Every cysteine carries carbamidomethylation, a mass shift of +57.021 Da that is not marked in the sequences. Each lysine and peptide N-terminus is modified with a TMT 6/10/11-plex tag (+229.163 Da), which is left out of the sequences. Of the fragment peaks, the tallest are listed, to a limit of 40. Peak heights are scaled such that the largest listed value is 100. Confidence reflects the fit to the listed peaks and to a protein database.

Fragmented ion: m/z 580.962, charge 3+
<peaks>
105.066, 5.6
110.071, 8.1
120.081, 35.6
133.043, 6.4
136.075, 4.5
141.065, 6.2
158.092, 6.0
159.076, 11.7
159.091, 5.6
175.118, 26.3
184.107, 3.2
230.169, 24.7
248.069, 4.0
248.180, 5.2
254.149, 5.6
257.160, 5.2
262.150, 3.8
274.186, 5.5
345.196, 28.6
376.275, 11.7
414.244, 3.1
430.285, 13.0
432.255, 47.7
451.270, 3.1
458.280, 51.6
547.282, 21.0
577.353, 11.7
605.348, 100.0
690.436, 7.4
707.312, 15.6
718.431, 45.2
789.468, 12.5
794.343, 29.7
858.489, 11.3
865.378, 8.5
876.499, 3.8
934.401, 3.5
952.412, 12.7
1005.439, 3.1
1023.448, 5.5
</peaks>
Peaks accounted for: 175.118 y1+ +R | 274.186 y2+ +V | 432.255 y4+ +GT | 547.282 y5+ +D | 707.312 y6+ +C | 794.343 y7+ +S | 865.378 y8+ +A | 952.412 y9+ +S | 1023.448 y10+ +A | 345.196 b1+ +D | 458.280 b2+ +I | 605.348 b3+ +F | 718.431 b4+ +L | 789.468 b5+ +A | 876.499 b6+ +S | 158.092 y1-NH3+ | 257.160 y2-NH3+ | 414.244 y4-H2O+ | 934.401 y9-H2O+ | 1005.439 y10-H2O+ | 858.489 b6-H2O+ | 430.285 a2+ | 577.353 a3+ | 690.436 a4+ | 141.065 internal-AS-H2O | 159.076 internal-AS | 248.069 internal-SC | 120.081 imm(F) | 133.043 imm(C(cam)) | 230.169 whole tag
Proposed sequence: DIFLASASCDGTVR (very high, 99%)
PTMs: only the fixed ones
Chemical formula: C71[13C]4H122N19[15N]O25S
Theoretical neutral mass: 1739.8715 Da
Share of listed intensity explained: 91%
From protein: WD repeat and HMG-box DNA-binding protein 1 (Wdhd1, P59328)
Residues: 148-161
Taxon: Mus musculus
Residues whose order the peaks leave open: G11-T12

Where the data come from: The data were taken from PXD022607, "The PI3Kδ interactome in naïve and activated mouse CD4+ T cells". Sample: Mus musculus. Recorded for this sample: material: CD4+ T cell blasts; extract: streptavidin affinity purification; mixed: p110δ-AviTag vs control pull-down, unstimulated vs TCR-stimulated. Protease: trypsin. Acquisition: HCD on Q Exactive Plus.